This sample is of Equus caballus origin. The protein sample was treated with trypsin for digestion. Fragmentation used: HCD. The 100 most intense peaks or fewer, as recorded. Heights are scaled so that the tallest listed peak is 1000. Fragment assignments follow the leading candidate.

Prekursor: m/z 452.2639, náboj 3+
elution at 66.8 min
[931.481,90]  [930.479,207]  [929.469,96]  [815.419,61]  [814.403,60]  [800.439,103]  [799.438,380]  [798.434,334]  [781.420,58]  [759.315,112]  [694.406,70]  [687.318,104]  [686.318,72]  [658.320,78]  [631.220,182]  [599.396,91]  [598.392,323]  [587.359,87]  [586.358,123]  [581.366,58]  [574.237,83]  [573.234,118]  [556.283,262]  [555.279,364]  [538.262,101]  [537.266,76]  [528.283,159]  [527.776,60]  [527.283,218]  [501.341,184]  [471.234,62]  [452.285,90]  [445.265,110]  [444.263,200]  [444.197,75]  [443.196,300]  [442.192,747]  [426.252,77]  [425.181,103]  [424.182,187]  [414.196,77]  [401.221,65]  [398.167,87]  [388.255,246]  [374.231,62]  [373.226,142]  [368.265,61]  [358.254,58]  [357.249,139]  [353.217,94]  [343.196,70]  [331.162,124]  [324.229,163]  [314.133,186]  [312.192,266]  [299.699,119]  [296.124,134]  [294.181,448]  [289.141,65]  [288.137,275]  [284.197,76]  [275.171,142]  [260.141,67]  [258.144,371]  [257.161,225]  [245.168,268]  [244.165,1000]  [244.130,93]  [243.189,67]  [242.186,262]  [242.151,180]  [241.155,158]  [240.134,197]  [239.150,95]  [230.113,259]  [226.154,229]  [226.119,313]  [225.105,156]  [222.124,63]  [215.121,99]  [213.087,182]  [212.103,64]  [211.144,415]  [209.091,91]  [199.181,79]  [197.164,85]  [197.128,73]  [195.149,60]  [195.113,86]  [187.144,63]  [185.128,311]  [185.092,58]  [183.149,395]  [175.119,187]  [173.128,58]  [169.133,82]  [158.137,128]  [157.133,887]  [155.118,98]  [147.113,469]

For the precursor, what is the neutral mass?
(m/z − 1.00728) × 3 = 1353.770 Da.

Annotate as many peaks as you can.
147.113,y1+
244.165,y2+
357.249,y3+
586.358,y5+
798.434,y7+
929.469,y8+
185.128,b2+
226.154,y2-H2O+
157.133,a2+
296.124,int. PDT-H2O
314.133,int. PDT
343.196,int. TQI
373.226,int. IKM
442.192,int. PDTQ
444.263,int. AIKM
555.279,int. PDTQI
158.137,a2+ 13C
245.168,y2+ 13C
358.254,y3+ 13C
374.231,int. IKM 13C
443.196,int. PDTQ 13C
444.197,int. PDTQ 13C2
445.265,int. AIKM 13C
556.283,int. PDTQI 13C
587.359,y5+ 13C

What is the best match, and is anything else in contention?
LAIKMPDTQIPK
Confidence in the match: 99%

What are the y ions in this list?
y1, y2, y3, y5, y7 and y8.

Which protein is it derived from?
ATP-dependent 6-phosphofructokinase (PFKP, A0A5F5PZA2), residues 458 to 469.

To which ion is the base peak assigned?
The annotation at m/z 244.165 is y2+, which stands for the last 2 residues (PK), charge 1+.